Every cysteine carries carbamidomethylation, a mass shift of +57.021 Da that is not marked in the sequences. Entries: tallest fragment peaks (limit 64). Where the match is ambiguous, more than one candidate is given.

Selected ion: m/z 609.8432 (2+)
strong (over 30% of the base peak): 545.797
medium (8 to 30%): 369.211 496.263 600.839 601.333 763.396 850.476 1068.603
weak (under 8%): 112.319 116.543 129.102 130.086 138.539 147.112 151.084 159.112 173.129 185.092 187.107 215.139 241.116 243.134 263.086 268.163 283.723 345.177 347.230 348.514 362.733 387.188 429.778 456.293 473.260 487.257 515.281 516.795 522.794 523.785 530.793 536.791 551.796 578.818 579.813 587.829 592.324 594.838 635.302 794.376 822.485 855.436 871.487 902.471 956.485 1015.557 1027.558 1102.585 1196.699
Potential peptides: {"VSIRPAPETVK plus a sodium ion in place of a proton (+21.982 Da), site not determined": "90%"}
Measured neutral mass: 1217.672 Da
Peak labels:
y1: 147.112
y3: 347.230
y7: 763.396
y9++: 516.795
b2: 187.107
b4: 456.293
b9++: 487.257
b10++: 536.791
y1-H2O: 129.102
y1-NH3: 130.086
y8-NH3: 902.471
y9-NH3: 1015.557
y10-NH3: 1102.585
y10-NH3++: 551.796
b8-NH3: 855.436
b9-NH3: 956.485
a2: 159.112
prec-H2O++: 600.839
prec-NH3++: 601.333

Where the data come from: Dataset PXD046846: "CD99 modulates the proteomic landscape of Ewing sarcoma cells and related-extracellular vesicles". Material from Homo sapiens was analysed. Recorded for this sample: strain: TC-71; material: extracellular vesicles from cell culture medium; health: Ewing sarcoma; medium: IMDM with 10% vesicle-depleted fetal bovine serum; time: 24 h conditioning; extract: RIPA lysate, tryptic digest. enzyme=trypsin. For these measurements the instrument was Q Exactive.